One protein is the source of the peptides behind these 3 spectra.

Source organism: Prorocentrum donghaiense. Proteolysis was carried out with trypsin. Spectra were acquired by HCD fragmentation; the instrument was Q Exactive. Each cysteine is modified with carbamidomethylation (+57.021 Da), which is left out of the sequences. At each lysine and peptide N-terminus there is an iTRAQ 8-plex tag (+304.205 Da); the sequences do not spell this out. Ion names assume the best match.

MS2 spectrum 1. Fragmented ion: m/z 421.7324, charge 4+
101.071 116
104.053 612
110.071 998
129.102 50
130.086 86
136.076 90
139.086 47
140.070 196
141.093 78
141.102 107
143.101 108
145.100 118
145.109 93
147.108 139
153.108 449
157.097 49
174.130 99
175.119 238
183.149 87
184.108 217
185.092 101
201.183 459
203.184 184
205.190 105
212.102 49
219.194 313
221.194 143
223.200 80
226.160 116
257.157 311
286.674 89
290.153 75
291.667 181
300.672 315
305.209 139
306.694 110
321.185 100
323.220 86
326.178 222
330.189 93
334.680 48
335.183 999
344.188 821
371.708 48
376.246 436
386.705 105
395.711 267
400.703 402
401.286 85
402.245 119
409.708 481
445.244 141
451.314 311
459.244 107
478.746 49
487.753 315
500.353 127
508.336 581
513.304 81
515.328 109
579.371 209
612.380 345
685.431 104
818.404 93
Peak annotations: b4-H2O(2+) 335.183; imm(H) 110.071; b4(2+) 344.188; imm(M) 104.053; y2 508.336; b5(2+) 409.708; b1 376.246; b5-H2O(2+) 400.703; b7(2+) 487.753; b3(2+) 300.672; b2(2+) 257.157; y1 451.314; y3 579.371; b3-H2O(2+) 291.667; tag ion 305.209; y1(2+) 226.160; b6(2+) 459.244; b5 818.404; b2 513.304; internal VG-CO 129.102; internal VG 157.097; b7-H2O(2+) 478.746
Potential peptides:
1. AHSSMVGMAGK - 99%

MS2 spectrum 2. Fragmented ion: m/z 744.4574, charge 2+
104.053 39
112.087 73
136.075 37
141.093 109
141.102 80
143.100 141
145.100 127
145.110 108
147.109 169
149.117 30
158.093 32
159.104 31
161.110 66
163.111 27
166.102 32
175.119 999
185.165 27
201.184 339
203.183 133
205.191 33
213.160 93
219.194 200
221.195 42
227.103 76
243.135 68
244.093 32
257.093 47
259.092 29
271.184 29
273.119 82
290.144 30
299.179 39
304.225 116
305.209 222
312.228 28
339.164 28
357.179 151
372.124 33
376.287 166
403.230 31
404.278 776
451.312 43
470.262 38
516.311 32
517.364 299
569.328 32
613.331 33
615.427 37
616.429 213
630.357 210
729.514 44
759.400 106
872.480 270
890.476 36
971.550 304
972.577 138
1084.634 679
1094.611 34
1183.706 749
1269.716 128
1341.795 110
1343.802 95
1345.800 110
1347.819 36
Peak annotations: y1 175.119; b1 404.278; y9 1084.634; y8 971.550; b2 517.364; y7 872.480; tag ion 305.209; b3 616.429; y5 630.357; a1 376.287; internal IEN 357.179; y6 759.400; internal LV 213.160; y2-NH3 273.119; imm(R-NH3) 112.087; internal IE 243.135; b4 729.514; internal IENL 470.262; y5-NH3 613.331; internal EN 244.093; y4 516.311; y1-NH3 158.093; y3 403.230; y2 290.144; internal IEN-H2O 339.164; internal LV-CO 185.165
Potential peptides:
1. VLVIENLIDR - 99%

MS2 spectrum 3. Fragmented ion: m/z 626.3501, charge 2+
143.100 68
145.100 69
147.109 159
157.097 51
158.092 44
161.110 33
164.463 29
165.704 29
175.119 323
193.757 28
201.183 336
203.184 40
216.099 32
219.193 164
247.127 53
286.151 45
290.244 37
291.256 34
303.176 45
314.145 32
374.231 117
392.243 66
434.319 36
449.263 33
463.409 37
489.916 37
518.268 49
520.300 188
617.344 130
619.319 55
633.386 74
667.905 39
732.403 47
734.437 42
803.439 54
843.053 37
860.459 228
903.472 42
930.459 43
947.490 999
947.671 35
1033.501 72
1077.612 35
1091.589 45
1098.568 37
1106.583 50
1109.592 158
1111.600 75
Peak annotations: y1 175.119; y8 860.459; b3 520.300; parent-H2O(2+) 617.344; b4 633.386; b1 392.243; y5 619.319; y7 803.439; y4 518.268; y6 732.403; y2-NH3 286.151; y2 303.176; y1-NH3 158.092; b5 734.437; b2 449.263
Potential peptides:
1. SGAITNTQR - 99%

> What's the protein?
Phosphoglycerate kinase (PCOR1329_LOCUS20722, A0ABN9RH77, Prorocentrum cordatum).

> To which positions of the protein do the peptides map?
SGAITNTQR (33-41), AHSSMVGMAGK (173-183), VLVIENLIDR (225-234).

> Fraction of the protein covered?
covered=30; length=422 residues; coverage=7%